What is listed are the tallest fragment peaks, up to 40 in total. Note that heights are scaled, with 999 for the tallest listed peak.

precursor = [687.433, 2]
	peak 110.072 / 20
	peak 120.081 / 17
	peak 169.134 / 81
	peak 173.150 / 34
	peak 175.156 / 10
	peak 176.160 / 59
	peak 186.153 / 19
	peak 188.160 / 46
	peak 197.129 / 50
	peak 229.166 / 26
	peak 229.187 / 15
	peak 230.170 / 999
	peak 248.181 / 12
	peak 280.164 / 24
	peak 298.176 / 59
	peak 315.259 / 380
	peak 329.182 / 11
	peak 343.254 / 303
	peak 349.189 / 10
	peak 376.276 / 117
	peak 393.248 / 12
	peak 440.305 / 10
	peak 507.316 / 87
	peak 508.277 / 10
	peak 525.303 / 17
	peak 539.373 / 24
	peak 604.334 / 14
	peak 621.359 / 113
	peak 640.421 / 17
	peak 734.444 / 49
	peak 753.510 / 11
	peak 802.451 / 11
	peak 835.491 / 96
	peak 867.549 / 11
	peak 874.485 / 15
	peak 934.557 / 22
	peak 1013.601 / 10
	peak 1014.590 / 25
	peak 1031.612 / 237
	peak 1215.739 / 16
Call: [TMT6plex]-IPVTLNMK[TMT6plex] [almost certain]
Chemical formula: C57[13C]8H114N12[15N]2O15S
Explained intensity: 89%
Cleavages seen: 7 of 7
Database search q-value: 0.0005
Taxon: Homo sapiens
Neutral mass: 1372.851 Da
Residues whose order the peaks leave open: none
Fragment ions:
376.276  y1 +K[TMT6plex]
507.316  y2 +M
621.359  y3 +N
734.444  y4 +L
835.491  y5 +T
934.557  y6 +V
1031.612  y7 +P
343.254  b1 +[TMT6plex]-I
440.305  b2 +P
539.373  b3 +V
640.421  b4 +T
753.510  b5 +L
867.549  b6 +N
604.334  y3-NH3
1013.601  y7-H2O
1014.590  y7-NH3
315.259  a1
169.134  PV-CO internal
197.129  PV internal
280.164  PVT-H2O internal
298.176  PVT internal
329.182  TLN internal
525.303  PVTLN internal
230.170  tag ion

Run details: Sample from Homo sapiens. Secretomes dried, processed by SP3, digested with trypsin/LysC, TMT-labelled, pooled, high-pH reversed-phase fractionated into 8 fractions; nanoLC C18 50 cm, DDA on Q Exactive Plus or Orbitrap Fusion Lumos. Sample conditions: material: secretome (cell culture supernatant). Peptides were generated by digestion with trypsin.